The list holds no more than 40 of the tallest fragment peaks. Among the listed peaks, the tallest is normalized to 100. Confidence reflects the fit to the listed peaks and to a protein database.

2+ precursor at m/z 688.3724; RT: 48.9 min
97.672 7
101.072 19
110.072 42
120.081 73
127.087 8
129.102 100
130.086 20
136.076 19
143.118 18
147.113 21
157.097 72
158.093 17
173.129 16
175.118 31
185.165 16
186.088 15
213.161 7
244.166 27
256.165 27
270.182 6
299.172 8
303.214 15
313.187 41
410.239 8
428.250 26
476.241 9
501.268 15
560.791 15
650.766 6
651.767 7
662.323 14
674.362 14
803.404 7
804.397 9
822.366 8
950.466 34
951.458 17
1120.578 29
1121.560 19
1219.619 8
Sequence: (carb)-LVGIFENQERK
Est. probability: 0.99
Mods: carbamylation on the N-terminus
Precursor error: +3.4 ppm
From protein: Diphosphoinositol polyphosphate phosphohydrolase 1 (NUDT3, O95989)
Location: 80-90
Organism: Homo sapiens
Precursor neutral mass: 1374.730 Da
Order taken from the database: N7-E9
Explained peaks: {"a1": 129.102, "immonium F": 120.081, "b1": 157.097, "b3": 313.187, "y7": 950.466, "y9": 1120.578, "b2": 256.165, "y1": 147.113, "y1-NH3": 130.086, "immonium Q": 101.072, "y9++": 560.791, "y2": 303.214, "y5": 674.362, "y6": 803.404, "int VGI": 270.182}

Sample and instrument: Sample origin: Homo sapiens. Sample details: material: lung tissue; clinical group: adjacent non-tumor lung; method: label-free LC-MS/MS, Q Exactive, basic reversed-phase fractionation; fraction: bRPLC fraction 12. Cleaved with trypsin. The data were collected using HCD fragmentation.